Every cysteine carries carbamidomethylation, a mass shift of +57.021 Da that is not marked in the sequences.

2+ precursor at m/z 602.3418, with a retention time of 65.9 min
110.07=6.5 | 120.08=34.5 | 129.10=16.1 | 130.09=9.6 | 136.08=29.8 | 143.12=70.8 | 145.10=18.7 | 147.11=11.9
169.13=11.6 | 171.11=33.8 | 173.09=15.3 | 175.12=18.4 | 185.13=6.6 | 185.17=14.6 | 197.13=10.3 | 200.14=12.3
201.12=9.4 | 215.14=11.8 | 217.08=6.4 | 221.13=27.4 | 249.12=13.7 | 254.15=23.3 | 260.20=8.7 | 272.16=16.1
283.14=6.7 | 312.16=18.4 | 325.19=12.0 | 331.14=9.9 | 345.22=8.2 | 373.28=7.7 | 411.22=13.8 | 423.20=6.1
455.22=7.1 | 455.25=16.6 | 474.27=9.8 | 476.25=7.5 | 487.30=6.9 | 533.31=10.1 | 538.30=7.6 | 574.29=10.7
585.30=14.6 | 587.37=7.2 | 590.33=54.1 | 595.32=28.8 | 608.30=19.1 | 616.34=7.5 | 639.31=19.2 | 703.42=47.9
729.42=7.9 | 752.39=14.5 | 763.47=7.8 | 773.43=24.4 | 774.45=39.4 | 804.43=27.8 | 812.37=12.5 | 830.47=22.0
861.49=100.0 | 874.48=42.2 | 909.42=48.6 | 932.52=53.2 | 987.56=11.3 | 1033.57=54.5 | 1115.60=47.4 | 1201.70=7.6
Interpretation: GITASALGCLLK (confidence 99%)
PTMs: only the fixed ones; Cleavages seen: 10 of 11; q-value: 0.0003; Neutral mass: 1202.669 Da; Stretches of unproven order: G1-I2
Matched peaks: 861.49 = y8, 143.12 = a2, 1033.57 = y10, 590.33 = y5, 932.52 = y9, 703.42 = y6, 774.45 = y7, 171.11 = b2, 254.15 = b3-H2O, 145.10 = internal-TA-CO, 272.16 = b3, 129.10 = y1-H2O, 173.09 = internal-TA, 325.19 = b4-H2O, 147.11 = y1, 215.14 = internal-IT, 197.13 = internal-IT-H2O, 533.31 = y4, 331.14 = internal-LGC, 130.09 = y1-NH3, 260.20 = y2, 373.28 = y3, 185.13 = internal-AL

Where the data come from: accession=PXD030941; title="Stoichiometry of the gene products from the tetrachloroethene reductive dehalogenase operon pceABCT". Digestion was done with trypsin. Instrument of acquisition: Orbitrap Exploris 480.